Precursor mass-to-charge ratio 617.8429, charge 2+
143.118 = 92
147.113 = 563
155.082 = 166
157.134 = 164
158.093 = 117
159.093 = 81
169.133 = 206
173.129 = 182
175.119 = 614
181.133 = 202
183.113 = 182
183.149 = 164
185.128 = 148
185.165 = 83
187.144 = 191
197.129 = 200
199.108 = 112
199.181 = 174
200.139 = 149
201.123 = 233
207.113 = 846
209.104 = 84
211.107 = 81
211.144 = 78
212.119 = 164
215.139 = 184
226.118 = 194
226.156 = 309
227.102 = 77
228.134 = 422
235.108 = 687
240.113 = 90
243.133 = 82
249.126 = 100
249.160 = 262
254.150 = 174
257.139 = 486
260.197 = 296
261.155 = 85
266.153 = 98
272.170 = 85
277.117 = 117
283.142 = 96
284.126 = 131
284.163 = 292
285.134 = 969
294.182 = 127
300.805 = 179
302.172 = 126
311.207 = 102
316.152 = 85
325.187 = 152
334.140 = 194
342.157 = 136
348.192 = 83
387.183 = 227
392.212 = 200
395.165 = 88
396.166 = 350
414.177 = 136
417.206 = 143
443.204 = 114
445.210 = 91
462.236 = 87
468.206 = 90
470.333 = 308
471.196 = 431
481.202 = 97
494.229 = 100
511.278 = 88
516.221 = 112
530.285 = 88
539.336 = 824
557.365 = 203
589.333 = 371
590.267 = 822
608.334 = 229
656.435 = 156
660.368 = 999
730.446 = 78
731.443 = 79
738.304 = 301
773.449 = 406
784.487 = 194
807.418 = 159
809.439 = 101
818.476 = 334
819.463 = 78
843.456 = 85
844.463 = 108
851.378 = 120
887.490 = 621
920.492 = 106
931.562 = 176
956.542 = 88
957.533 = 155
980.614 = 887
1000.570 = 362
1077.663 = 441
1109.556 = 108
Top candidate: AYLNIASEVVR
Confidence: near certain, 99%
PTMs: none
Chemical formula: C55H91N15O17
Precursor mass error: -0.4 ppm
Bonds covered: 6 of 10
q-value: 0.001
From protein: NUBP iron-sulfur cluster assembly factor like (Nubpl, A0A8I6ARC8)
Location: 302-312
Organism: Rattus norvegicus
Observed mass: 1233.671 Da
Fragment assignments:
660.368 y6
207.113 a2
235.108 b2
887.490 y8
175.119 y1
773.449 y7
589.333 y5
1000.570 y9
158.093 y1-NH3
445.210 b4-NH3
462.236 b4
316.152 SEV internal
348.192 b3

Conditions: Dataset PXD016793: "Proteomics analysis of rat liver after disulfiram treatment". In terms of species, the sample is from Rattus norvegicus. Sample conditions: strain: Sprague-Dawley; material: liver; treatment: none (standard diet alone); dose: 0 mg/kg body weight; medium: standard diet; time: 12 weeks. The digestion used trypsin. The instrument was Q Exactive, and the fragmentation method was HCD.